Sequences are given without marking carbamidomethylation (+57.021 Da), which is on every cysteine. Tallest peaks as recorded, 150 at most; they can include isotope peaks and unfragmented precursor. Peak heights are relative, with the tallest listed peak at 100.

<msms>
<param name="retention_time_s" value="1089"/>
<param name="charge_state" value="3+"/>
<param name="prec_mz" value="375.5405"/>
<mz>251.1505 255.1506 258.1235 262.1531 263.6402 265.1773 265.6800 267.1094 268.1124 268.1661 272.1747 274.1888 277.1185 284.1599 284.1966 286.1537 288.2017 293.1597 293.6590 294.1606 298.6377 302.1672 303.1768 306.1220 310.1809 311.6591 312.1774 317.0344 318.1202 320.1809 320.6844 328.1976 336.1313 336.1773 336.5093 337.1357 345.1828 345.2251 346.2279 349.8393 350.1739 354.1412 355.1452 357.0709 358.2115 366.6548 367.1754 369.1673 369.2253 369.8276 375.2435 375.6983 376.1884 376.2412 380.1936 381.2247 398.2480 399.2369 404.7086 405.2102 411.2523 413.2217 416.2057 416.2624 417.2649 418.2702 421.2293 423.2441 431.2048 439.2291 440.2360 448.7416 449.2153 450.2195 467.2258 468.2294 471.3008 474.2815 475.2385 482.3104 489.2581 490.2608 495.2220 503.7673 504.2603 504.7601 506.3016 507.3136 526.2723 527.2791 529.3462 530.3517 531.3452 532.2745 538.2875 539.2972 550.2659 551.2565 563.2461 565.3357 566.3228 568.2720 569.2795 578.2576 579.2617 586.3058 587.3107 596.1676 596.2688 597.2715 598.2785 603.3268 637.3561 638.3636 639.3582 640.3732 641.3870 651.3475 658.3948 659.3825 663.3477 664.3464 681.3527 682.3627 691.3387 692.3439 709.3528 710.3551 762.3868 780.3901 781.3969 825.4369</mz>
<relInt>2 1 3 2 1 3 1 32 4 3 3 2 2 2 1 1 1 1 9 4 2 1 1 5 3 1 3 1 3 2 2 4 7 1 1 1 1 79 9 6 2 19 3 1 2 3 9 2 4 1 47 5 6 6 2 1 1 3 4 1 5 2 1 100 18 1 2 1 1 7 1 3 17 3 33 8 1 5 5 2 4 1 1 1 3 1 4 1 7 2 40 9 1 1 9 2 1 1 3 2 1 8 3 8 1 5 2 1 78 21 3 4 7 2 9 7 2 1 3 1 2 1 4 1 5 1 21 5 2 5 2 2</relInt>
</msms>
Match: HESLELAVAR (99%)
Formula: C48H81N15O16
Calculated monoisotopic mass: 1123.5986 Da
Mass error: +1.0 ppm
Share of listed intensity explained: 67%
Cleavages seen: 6 of 9
Taxon: Myxococcus xanthus
Residues the ladder does not order: H1-E2, V8-R10
Interpreted peaks:
mz,ion
265.1773,y5^2+
265.6800,y5^2+ iso1
267.1094,b2
268.1124,b2 iso1
284.1966,internal LAV
298.6377,b5^2+
328.1976,y3-NH3
336.1313,b3-H2O
337.1357,b3-H2O iso1
345.2251,y3
346.2279,y3 iso1
354.1412,b3
355.1452,b3 iso1
399.2369,y4-NH3
416.2624,y4
417.2649,y4 iso1
418.2702,y4 iso2
439.2291,a4
440.2360,a4 iso1
449.2153,b4-H2O
450.2195,b4-H2O iso1
467.2258,b4
468.2294,b4 iso1
529.3462,y5
530.3517,y5 iso1
568.2720,a5
569.2795,a5 iso1
578.2576,b5-H2O
579.2617,b5-H2O iso1
596.2688,b5
597.2715,b5 iso1
598.2785,b5 iso2
640.3732,y6-H2O
658.3948,y6
691.3387,b6-H2O
692.3439,b6-H2O iso1
709.3528,b6
710.3551,b6 iso1
762.3868,b7-H2O
780.3901,b7
781.3969,b7 iso1

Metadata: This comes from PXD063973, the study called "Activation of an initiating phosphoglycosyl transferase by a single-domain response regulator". The sample derives from Myxococcus xanthus DK 1622. The sample: strain: DK1622 background; material: cells. Proteolysis was carried out with trypsin. Instrument: Orbitrap Exploris 480, HCD.